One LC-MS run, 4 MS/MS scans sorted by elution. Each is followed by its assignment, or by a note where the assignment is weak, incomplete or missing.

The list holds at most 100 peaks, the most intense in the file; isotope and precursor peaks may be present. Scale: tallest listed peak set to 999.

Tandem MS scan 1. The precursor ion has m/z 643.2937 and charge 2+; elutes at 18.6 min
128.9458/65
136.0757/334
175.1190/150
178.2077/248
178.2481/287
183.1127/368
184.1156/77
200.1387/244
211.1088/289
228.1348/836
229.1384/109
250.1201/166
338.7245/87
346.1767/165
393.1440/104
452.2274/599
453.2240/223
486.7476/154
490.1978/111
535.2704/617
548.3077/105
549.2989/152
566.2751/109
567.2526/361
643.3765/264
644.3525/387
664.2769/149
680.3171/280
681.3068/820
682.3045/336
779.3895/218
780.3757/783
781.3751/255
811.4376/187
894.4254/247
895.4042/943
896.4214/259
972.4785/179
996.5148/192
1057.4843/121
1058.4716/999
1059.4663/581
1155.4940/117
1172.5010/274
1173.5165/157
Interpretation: LNYDVNN[Deamidated]NYR (highly likely, 90%); else LNYDVN[Deamidated]NNYR (less likely, 5%)
Calculated monoisotopic mass: 1284.5735 Da; Error: -0.5 ppm; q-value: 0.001
Peak identities for the first candidate: 136.08 (immonium Y), 175.12 (y1), 200.14 (a2), 211.11 (b2-17), 228.13 (b2), 229.14 (b2 M+1), 393.14 (internal-NYD), 452.23 (y3), 567.25 (y4), 664.28 (y5-17), 681.31 (y5), 682.30 (y5 M+1), 780.38 (y6), 781.38 (y6 M+1), 895.40 (y7), 1058.47 (y8), 1059.47 (y8 M+1), 1155.49 (y9-17), 1172.50 (y9)

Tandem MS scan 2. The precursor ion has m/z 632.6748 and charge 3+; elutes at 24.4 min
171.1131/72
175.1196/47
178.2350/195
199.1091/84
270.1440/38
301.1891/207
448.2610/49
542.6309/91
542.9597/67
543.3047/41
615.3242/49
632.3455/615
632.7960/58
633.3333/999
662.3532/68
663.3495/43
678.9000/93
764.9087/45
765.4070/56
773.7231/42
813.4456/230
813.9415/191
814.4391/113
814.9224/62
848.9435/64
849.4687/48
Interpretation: TPAPGDQRPTIVPTGPYK at M+1 (about even, 60%); else none of these (about even, 40%)
Peak identities: 171.11 (a2), 199.11 (b2), 270.14 (b3), 542.63 (y15(3+)), 662.35 (y6), 764.91 (y14(2+)), 765.41 (y14(2+) M+1), 813.45 (y15(2+)), 813.94 (y15(2+) M+1), 814.44 (y15(2+) M+2), 848.94 (y16(2+))

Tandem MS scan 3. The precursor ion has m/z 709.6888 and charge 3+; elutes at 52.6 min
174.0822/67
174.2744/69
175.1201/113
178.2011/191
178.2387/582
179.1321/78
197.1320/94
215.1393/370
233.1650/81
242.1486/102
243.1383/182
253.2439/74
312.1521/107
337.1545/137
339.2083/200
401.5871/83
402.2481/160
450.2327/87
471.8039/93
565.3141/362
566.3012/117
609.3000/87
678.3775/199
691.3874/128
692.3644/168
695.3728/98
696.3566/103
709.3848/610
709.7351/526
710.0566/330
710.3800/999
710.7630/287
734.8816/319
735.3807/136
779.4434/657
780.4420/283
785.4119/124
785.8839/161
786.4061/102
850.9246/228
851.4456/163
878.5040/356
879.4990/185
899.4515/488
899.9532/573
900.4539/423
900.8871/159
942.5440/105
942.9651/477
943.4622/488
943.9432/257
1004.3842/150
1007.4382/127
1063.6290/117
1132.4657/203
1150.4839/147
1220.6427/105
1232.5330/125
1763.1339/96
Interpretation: ELSPMTPEDQVVTLYAGVR, carrying a sodium ion in place of a proton (+21.982 Da) at an undetermined site (highly likely, 90%)
Protein match: Uncharacterized protein (I4F81_010842, A0ACC3CDJ7)
Peak identities: 175.12 (y1), 215.14 (a2), 243.14 (b2), 312.15 (b3-18), 402.25 (y4), 565.31 (y5), 734.88 (y13(2+)), 735.38 (y13(2+) M+1), 779.44 (y7), 780.44 (y7 M+1), 785.41 (y14(2+)), 850.92 (y15(2+)), 878.50 (y8), 899.45 (y16(2+)), 899.95 (y16(2+) M+1), 900.45 (y16(2+) M+2), 942.97 (y17(2+)), 943.46 (y17(2+) M+1), 1132.47 (b10-18), 1150.48 (b10), 1232.53 (b11-17)

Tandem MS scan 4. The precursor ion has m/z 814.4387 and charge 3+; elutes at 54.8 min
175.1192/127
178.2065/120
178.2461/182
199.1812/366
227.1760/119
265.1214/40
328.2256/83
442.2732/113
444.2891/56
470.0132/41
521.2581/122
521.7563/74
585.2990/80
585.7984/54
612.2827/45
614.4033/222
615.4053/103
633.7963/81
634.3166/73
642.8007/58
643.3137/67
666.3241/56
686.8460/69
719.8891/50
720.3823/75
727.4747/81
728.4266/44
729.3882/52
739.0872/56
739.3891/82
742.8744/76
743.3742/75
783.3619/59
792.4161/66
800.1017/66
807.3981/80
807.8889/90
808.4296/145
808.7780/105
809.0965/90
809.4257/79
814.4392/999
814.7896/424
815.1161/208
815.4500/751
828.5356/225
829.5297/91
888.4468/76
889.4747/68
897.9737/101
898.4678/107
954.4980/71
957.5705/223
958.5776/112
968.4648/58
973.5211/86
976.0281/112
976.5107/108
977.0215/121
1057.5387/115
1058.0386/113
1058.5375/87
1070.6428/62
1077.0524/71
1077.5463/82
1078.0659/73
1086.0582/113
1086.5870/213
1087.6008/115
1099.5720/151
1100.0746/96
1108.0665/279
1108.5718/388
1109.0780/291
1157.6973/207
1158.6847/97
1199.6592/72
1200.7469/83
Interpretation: LITYGVLAGDKDSIETIGIIGVR plus a calcium ion in place of two protons (+37.947 Da), site not determined (highly likely, 90%)
Peak identities: 175.12 (y1), 199.18 (a2), 227.18 (b2), 265.12 (internal-TY), 328.23 (b3), 444.29 (y4), 585.30 (b11(2+)), 585.80 (b11(2+) M+1), 614.40 (y6), 615.41 (y6 M+1), 633.80 (b12-18(2+)), 642.80 (b12(2+)), 727.47 (y7), 742.87 (b14(2+)), 743.37 (b14(2+) M+1), 807.40 (b15(2+)), 808.43 (precursor-18(3+)), 808.78 (precursor-17(3+)), 814.44 (precursor(3+)), 828.54 (y8), 897.97 (y17(2+)), 898.47 (y17(2+) M+1), 957.57 (y9), 958.58 (y9 M+1), 976.03 (y19(2+)), 1057.54 (y20(2+)), 1058.04 (y20(2+) M+1), 1058.54 (y20(2+) M+2), 1070.64 (y10), 1099.57 (y21-17(2+)), 1100.07 (y21-17(2+) M+1), 1108.07 (y21(2+)), 1108.57 (y21(2+) M+1), 1109.08 (y21(2+) M+2), 1157.70 (y11)

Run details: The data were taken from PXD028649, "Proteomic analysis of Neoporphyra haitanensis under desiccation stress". This one is from Pyropia haitanensis. Conditions of this sample: material: thalli; treatment: hydrated (control). Digestion protease: trypsin. Instrument: Orbitrap Fusion Lumos, HCD.